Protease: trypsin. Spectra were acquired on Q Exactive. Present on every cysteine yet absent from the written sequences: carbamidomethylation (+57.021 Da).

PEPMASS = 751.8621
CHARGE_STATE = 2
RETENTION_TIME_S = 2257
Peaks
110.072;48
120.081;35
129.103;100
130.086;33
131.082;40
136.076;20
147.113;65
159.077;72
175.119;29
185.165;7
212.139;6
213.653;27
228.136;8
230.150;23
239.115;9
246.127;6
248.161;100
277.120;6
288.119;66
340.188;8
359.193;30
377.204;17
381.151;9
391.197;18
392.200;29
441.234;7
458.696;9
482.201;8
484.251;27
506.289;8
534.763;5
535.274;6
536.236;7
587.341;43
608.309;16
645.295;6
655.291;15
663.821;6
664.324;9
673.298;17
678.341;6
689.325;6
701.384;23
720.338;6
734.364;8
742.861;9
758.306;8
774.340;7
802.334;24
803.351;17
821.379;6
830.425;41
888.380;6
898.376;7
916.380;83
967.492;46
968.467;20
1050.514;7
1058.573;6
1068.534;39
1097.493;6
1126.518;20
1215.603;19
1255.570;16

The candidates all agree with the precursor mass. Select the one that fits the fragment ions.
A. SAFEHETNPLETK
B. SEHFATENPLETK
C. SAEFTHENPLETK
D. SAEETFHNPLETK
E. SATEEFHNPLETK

Selected: C, SAEFTHENPLETK. b and y ions with a match: 13 for A, 12 for B, 20 for C, 14 for D and 11 for E.

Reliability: 99%
Peaks accounted for:
- immonium H, 110.072
- immonium F, 120.081
- y1-H2O, 129.103
- y1-NH3, 130.086
- a2, 131.082
- y1, 147.113
- b2, 159.077
- y2-H2O, 230.150
- internal TH, 239.115
- y2, 248.161
- internal EF, 277.120
- b3, 288.119
- internal PLE, 340.188
- y3-H2O, 359.193
- y3, 377.204
- internal HEN, 381.151
- internal PLET, 441.234
- b8++, 458.696
- internal THEN, 482.201
- y8++, 484.251
- b5, 536.236
- y5, 587.341
- y10++, 608.309
- b6-H2O, 655.291
- y11-H2O++, 663.821
- y11-H2O++ iso1, 664.324
- b6, 673.298
- y6, 701.384
- parent-H2O++, 742.861
- a7, 774.340
- b7, 802.334
- y7, 830.425
- b8-H2O, 898.376
- b8, 916.380
- y8, 967.492
- y9-H2O, 1050.514
- y9, 1068.534
- b10, 1126.518
- y10, 1215.603
- b11, 1255.570